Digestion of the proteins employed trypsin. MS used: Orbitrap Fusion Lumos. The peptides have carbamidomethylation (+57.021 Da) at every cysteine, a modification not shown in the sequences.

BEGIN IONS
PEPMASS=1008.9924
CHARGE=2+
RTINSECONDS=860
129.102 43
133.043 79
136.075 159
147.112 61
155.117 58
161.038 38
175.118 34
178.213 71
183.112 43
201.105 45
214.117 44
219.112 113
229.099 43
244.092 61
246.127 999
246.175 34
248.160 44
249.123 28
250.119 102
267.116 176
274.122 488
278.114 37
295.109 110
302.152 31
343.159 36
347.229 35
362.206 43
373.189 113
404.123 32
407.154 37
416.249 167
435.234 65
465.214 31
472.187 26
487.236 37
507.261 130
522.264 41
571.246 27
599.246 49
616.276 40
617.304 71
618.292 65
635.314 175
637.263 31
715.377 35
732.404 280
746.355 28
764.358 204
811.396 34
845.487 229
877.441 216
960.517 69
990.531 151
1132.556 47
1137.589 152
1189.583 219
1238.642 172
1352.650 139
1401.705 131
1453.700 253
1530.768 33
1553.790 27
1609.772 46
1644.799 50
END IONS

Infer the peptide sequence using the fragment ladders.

The precursor at m/z 1008.9924, charge 2+, has a neutral mass of 2015.970 Da.

Series: y; read from: C-terminus; start: water plus a proton (19.018):
y1 147.112: +128.094 = K
y3 347.229: +200.117 = a gap, perhaps L/I + S, or T + V
y4 507.261: +160.032 = C(+57.02)
y5 635.314: +128.053 = Q
y6 764.358: +129.044 = E
y7 877.441: +113.083 = L/I
y8 990.531: +113.090 = L/I
y9 1137.589: +147.058 = F
y10 1238.642: +101.053 = T
y11 1401.705: +163.063 = Y
y13 1644.799: +243.094 = a gap, perhaps D + Q, or E + N, or G + W
From: last y ion; to: whole peptide (MH+); difference: 372.18 = perhaps W + W

The b ions, taken from the N-terminus, build up from a proton (1.007):
b2 274.122: +273.115 = a gap, perhaps C(+57.02) + L/I, or S + W
b3 373.189: +99.067 = V
b4 487.236: +114.047 = N
b5 616.276: +129.040 = E

Combined: [273.115 Da]VNEYTFLLEQC[200.117 Da]K. These steps give only the mass of each gap. L is written for L/I.

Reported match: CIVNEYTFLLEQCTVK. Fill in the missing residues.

273.115: C[Carbamidomethyl]I, 273.115 by calculation
200.117: TV, 200.116 by calculation
Its calculated mass is 2015.970 Da, and the precursor gives 2015.970.

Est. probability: 99%
Fragment annotation: 129.102 y1-18 | 133.043 a1 | 136.075 imm Y | 147.112 y1 | 214.117 internal VN | 244.092 internal NE | 246.127 a2 | 249.123 internal TF | 274.122 b2 | 343.159 internal VNE | 347.229 y3 | 362.206 internal TFL | 373.189 b3 | 407.154 internal NEY | 487.236 b4 | 507.261 y4 | 599.246 b5-17 | 616.276 b5 | 617.304 y5-18 | 618.292 y5-17 | 635.314 y5 | 746.355 y6-18 | 764.358 y6 | 877.441 y7 | 990.531 y8 | 1137.589 y9 | 1238.642 y10 | 1401.705 y11 | 1530.768 y12 | 1644.799 y13